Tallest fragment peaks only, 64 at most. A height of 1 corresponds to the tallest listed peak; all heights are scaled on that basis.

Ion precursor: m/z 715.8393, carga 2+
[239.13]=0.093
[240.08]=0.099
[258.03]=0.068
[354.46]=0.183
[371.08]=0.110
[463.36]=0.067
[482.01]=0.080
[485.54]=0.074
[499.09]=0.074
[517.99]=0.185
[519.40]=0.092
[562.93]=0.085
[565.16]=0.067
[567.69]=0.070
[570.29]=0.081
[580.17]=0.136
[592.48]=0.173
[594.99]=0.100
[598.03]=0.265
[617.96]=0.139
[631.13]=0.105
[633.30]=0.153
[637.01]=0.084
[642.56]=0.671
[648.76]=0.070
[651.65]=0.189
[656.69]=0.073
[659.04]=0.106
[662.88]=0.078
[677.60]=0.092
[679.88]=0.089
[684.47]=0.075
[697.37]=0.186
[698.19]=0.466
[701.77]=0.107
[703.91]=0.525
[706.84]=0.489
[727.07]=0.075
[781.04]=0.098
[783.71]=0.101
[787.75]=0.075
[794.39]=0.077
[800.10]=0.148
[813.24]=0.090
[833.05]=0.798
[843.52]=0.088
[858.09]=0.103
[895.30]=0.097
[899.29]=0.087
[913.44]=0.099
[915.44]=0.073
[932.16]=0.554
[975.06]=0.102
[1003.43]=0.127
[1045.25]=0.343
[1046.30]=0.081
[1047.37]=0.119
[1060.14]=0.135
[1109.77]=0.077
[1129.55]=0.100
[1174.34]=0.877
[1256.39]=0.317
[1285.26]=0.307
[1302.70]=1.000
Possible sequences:
1. KQELVEWC(nem)DR 99%
Formula: C62H95N17O20S
Theoretical neutral mass: 1429.6660 Da
Cleavages seen: 8 of 9
Neutral mass: 1429.664 Da
Fragment annotation: 240.08: b2-NH3, 482.01: b4-NH3, 499.09: b4, 517.99: y3, 580.17: b5-H2O, 598.03: b5, 642.56: y9-H2O^2, 651.65: y9^2, 703.91: y4, 706.84: parent-H2O^2, 727.07: b6, 833.05: y5, 895.30: b7-H2O, 932.16: y6, 1045.25: y7, 1046.30: y7 13C, 1174.34: y8, 1256.39: b9

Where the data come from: Enzymatic digestion was performed using trypsin. The instrument in this experiment was Orbitrap Fusion Lumos; ions were fragmented by CID. Expect fragment mass errors of up to 0.5 m/z.